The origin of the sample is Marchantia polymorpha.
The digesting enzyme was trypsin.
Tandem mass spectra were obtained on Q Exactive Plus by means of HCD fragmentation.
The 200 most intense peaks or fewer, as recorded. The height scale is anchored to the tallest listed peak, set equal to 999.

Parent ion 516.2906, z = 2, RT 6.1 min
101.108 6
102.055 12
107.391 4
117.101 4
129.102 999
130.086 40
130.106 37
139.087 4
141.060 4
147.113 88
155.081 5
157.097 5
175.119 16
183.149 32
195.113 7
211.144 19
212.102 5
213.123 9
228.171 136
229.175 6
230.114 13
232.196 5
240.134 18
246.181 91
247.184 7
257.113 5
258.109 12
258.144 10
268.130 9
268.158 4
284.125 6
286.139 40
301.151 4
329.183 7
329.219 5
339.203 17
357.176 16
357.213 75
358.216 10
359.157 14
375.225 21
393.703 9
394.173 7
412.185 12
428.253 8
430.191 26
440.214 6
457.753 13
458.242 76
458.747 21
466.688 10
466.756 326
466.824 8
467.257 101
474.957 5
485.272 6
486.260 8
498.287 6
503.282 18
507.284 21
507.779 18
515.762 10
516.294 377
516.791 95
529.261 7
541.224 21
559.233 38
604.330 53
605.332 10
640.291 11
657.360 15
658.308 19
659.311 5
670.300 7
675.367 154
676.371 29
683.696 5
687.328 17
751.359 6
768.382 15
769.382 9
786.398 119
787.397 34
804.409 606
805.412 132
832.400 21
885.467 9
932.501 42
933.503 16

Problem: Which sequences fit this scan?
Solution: VKEATQEVK - 0.99

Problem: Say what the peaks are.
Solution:
y1	147.11
y2	246.18
y3	375.23
y4	503.28
y5	604.33
y6	675.37
y7	804.41
y8	932.50
y8(2+)	466.76
b2	228.17
b3	357.21
b4	428.25
b6	657.36
b6(2+)	329.18
b7	786.40
b7(2+)	393.70
b8	885.47
y1-18	129.10
y1-17	130.09
y4-18	485.27
y4-17	486.26
y8-18(2+)	457.75
y8-17(2+)	458.24
b2-17	211.14
b3-18	339.20
b7-18	768.38
a3	329.22
precursor-18(2+)	507.28
precursor-17(2+)	507.78
int TQ-18	212.10
int TQ	230.11
int KE-18	240.13
int QE	258.11
int KE	258.14
int ATQ	301.15
int QEV	357.18
int TQE	359.16
int EATQ	430.19
immonium K	101.11
immonium E	102.06
y1-18+i	130.11
b2+i	229.18
y2+i	247.18
b3+i	358.22
y8-17(2+)+i	458.75
y8(2+)+i	467.26
y5+i	605.33
y6+i	676.37
b7-18+i	769.38
b7+i	787.40
y7+i	805.41
y8+i	933.50